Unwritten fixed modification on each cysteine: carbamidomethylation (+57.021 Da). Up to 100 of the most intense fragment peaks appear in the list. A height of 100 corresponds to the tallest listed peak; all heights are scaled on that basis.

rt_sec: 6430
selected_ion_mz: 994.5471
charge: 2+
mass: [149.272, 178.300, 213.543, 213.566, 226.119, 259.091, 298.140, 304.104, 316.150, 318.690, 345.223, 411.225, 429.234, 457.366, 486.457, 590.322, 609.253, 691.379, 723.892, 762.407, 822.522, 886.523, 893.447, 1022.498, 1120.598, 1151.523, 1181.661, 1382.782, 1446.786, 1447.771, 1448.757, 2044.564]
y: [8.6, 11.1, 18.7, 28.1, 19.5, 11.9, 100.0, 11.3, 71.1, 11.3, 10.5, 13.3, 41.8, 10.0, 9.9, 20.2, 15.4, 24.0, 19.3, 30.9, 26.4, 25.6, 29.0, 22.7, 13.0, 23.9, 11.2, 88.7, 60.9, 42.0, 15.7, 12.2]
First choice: DTVLLPQTSFPM(ox)K(prop)LLGR
Probability correct: 0.35
Fragment matches:
226.119	PQ internal
298.140	b3-18
316.150	b3
345.223	y3
411.225	b4-18
429.234	b4
723.892	y12(2+)
822.522	y7-64
886.523	y7
1120.598	y9
1382.782	y12-64
1446.786	y12

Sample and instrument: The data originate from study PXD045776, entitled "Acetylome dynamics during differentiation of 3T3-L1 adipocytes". Derived from Mus musculus. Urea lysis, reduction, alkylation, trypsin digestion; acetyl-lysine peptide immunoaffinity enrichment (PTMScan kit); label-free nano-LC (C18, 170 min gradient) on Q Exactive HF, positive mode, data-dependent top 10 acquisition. Proteolysis: trypsin. Acquisition was done on Q Exactive HF.